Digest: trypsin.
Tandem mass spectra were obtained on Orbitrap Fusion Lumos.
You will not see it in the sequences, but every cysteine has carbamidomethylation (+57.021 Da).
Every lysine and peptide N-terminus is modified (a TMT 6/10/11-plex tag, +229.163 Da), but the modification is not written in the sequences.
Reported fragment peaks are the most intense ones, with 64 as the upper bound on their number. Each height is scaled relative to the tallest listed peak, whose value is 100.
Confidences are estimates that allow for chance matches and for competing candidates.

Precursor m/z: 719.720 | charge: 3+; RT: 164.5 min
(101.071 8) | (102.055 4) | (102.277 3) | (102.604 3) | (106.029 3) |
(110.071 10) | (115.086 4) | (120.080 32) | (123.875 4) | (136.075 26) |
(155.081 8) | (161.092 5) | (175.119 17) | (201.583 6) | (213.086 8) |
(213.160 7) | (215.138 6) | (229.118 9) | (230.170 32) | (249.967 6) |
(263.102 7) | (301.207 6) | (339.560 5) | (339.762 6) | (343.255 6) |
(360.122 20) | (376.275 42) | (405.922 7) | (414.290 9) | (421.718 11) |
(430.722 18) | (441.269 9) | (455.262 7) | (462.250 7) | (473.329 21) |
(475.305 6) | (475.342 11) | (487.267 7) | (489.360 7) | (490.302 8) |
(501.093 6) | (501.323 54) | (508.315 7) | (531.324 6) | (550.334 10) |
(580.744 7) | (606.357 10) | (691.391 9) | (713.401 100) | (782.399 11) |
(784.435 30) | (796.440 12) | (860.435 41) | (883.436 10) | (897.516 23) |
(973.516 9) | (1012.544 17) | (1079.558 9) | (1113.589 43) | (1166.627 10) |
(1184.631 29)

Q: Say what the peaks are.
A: Imm-Y at 136.075, y_1 at 175.119, internal PD at 213.086, internal LV at 213.160, internal DL at 229.118, whole tag at 230.170, b_1 at 301.207, internal PDM[+15.9949] at 360.122, b_2 at 414.290, a_3 at 473.329, b_3 at 501.323, y_4 at 550.334, b_5 at 713.401, y_6 at 784.435, b_6-CH4SO at 796.440, b_6 at 860.435, y_7 at 897.516, b_7 at 973.516, y_8 at 1012.544, y_9 at 1113.589, y_10-H2O at 1166.627, y_10 at 1184.631

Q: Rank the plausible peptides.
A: ALSPDM[+15.9949]LATDLAYYLVR - 0.99

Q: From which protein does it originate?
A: Argininosuccinate lyase (ASL, A0ABI7XXS6), residues 363 to 379.

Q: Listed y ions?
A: y1, y4, y6, y7, y8, y9 and y10.

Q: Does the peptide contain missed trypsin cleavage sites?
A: No.